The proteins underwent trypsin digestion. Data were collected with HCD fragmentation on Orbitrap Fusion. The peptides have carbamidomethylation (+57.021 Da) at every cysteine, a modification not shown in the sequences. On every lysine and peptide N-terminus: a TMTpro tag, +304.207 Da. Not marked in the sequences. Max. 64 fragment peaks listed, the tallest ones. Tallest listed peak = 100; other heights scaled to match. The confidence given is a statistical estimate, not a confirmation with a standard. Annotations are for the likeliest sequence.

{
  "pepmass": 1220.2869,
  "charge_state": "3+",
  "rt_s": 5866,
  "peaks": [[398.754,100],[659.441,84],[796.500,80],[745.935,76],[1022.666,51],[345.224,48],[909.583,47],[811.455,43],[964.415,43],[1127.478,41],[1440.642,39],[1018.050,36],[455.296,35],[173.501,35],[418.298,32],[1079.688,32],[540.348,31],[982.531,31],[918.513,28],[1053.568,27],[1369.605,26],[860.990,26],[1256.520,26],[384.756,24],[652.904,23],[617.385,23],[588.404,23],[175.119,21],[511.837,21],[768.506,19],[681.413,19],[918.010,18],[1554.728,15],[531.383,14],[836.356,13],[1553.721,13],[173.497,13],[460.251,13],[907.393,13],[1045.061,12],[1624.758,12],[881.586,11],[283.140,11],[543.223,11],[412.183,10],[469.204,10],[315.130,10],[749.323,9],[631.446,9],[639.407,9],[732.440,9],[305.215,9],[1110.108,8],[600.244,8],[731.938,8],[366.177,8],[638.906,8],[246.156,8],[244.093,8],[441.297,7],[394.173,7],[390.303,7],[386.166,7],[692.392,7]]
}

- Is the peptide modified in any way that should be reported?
  No reportable modification.

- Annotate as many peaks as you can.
  175.119 y1; 246.156 y2; 345.224 y3; 460.251 y4; 749.323 y6; 836.356 y7; 907.393 y8; 964.415 y9; 1127.478 y10; 1256.520 y11; 1369.605 y12; 1440.642 y13; 1553.721 y14; 1624.758 y15; 418.298 b1; 531.383 b2; 588.404 b3; 659.441 b4; 796.500 b5; 398.754 b5²⁺; 909.583 b6; 455.296 b6²⁺; 1022.666 b7; 511.837 b7²⁺; 1079.688 b8; 540.348 b8²⁺; 617.385 b10²⁺; 652.904 b11²⁺; 681.413 b12²⁺; 745.935 b13²⁺; 811.455 b14²⁺; 860.990 b15²⁺; 918.010 b16²⁺; 982.531 b17²⁺; 1018.050 b18²⁺; 1053.568 b19²⁺; 1110.108 b20²⁺; 1045.061 b19-NH3²⁺; 390.303 a1; 631.446 a4; 768.506 a5; 881.586 a6; 244.093 NE internal; 283.140 GPGA internal; 315.130 NEA internal; 386.166 NEAA internal; 412.183 PGAGE internal; 543.223 PGAGEM internal; 305.215 cleaved tag; 918.513 b16²⁺ M+1; 1554.728 y14 M+1

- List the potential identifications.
  ILGAHILGPGAGEMVNEAALALEYGASCEDVAR
Posterior probability: 99%

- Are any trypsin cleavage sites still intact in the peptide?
  None.

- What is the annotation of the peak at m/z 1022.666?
  The ion b7 accounts for m/z 1022.666: the first 7 residues (ILGAHIL), charge 1+.

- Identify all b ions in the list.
  b1, b2, b3, b4, b5, b6, b7, b8, b10, b11, b12, b13, b14, b15, b16, b17, b18, b19 and b20.